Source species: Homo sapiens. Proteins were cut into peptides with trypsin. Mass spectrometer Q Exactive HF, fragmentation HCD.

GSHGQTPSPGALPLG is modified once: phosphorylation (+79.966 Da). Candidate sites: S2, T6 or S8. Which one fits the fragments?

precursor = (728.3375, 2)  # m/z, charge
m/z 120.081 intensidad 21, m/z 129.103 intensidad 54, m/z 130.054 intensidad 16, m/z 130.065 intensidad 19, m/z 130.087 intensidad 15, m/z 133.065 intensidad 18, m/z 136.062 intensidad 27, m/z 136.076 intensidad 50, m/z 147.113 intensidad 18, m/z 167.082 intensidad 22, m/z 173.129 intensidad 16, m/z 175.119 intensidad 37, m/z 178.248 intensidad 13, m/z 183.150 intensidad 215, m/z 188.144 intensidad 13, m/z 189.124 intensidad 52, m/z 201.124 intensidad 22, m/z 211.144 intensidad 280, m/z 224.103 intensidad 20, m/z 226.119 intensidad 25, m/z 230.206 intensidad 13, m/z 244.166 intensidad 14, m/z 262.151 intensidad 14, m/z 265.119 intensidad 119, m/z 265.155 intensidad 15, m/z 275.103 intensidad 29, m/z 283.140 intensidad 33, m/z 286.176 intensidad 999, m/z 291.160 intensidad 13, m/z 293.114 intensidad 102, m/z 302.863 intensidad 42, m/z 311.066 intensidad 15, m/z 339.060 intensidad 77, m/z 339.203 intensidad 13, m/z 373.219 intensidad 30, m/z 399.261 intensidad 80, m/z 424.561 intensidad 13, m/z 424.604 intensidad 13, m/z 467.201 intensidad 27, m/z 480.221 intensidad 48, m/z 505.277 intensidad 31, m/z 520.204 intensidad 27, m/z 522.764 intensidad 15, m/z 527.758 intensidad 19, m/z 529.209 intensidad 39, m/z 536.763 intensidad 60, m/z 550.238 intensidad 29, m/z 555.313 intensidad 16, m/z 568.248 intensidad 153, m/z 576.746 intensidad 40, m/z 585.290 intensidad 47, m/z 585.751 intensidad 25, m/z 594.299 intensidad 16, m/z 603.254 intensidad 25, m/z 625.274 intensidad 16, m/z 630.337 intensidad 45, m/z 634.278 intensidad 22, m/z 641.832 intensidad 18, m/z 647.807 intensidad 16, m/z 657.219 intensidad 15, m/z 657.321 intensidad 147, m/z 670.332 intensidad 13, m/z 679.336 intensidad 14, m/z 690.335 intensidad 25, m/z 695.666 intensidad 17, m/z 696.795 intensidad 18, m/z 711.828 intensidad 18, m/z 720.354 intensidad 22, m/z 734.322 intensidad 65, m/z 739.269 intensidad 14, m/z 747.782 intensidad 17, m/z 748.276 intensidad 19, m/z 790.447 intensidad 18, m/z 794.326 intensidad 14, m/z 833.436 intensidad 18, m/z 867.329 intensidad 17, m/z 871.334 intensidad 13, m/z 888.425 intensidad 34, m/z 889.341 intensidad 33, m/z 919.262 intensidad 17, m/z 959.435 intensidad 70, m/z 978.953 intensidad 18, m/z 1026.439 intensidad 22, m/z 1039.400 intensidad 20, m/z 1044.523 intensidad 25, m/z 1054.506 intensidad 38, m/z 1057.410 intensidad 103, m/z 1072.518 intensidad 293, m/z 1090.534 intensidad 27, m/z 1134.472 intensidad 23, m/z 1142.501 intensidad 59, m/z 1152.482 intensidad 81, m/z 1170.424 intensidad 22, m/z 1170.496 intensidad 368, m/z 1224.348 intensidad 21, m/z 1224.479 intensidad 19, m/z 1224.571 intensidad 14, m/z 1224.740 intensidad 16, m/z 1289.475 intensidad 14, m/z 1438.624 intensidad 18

Modified at S8: GSHGQTPS[+79.9663]PGALPLG. A fit to b6 at 568.248 and y9 at 888.425 is obtained with S8 and not with T6. Ion(s) b5 at 467.201, b6 at 568.248 and y9 at 888.425: match for S8, no match for S2.

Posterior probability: 0.99
Annotated peaks: 183.150 -> LP-CO internal, 189.124 -> y2, 211.144 -> LP internal, 226.119 -> PGA internal, 286.176 -> y3, 339.203 -> PGAL internal, 399.261 -> y4, 467.201 -> b5, 480.221 -> b11-H3PO4++, 520.204 -> b11-H2O++, 529.209 -> b11++, 536.763 -> b12-H3PO4++, 550.238 -> b6-H2O, 568.248 -> b6, 576.746 -> b12-H2O++, 585.290 -> b13-H3PO4++, 585.751 -> b12++, 603.254 -> PS[+79.9663]PGAL internal, 625.274 -> b13-H2O++, 634.278 -> b13++, 641.832 -> b14-H3PO4++, 734.322 -> b8-H3PO4, 790.447 -> y9-H3PO4, 888.425 -> y9, 959.435 -> b11-H3PO4, 1039.400 -> b11-H2O, 1057.410 -> b11, 1072.518 -> b12-H3PO4, 1142.501 -> a12, 1152.482 -> b12-H2O, 1170.496 -> b12